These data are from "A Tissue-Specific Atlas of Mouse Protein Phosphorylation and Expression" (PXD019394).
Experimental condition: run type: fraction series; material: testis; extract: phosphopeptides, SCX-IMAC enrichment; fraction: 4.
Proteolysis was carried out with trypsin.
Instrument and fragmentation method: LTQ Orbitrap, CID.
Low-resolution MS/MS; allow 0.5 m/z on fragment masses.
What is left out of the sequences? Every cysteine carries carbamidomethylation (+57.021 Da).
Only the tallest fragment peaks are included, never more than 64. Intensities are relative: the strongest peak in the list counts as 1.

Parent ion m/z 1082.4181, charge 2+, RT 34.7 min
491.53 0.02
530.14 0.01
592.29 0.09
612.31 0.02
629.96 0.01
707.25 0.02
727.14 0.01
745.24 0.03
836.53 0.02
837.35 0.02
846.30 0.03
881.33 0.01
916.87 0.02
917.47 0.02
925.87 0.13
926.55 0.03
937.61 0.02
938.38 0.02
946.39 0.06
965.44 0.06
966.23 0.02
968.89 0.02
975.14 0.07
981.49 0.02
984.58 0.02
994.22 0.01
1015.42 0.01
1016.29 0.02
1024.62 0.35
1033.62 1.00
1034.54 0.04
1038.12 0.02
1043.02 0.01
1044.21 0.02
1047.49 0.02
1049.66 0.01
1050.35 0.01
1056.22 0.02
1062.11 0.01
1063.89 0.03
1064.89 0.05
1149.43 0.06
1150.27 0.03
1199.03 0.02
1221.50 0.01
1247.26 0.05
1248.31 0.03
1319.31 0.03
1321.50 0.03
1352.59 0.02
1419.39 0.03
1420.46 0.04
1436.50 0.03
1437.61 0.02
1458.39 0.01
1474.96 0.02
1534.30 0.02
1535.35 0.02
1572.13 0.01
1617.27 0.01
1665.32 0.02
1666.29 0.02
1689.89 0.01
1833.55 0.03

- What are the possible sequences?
  SQGPEMDTAS(ph)DEEDTSGLSK (confidence 0.98)

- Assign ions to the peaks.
  y6 (592.29); y7 (707.25); b7 (745.24); y8 (836.53); b8 (846.30); b9 (917.47); y18-98^2+ (925.87); y17^2+ (946.39); y9 (965.44); precursor-98^2+ (1033.62); y11-98 (1149.43); y11-98 iso1 (1150.27); y13-98 (1321.50); y13 (1419.39); y14-98 (1436.50); y14-98 iso1 (1437.61)

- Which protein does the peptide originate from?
  Ankyrin repeat domain 48 (Ankrd48, D3Z4K0), residues 539 to 558.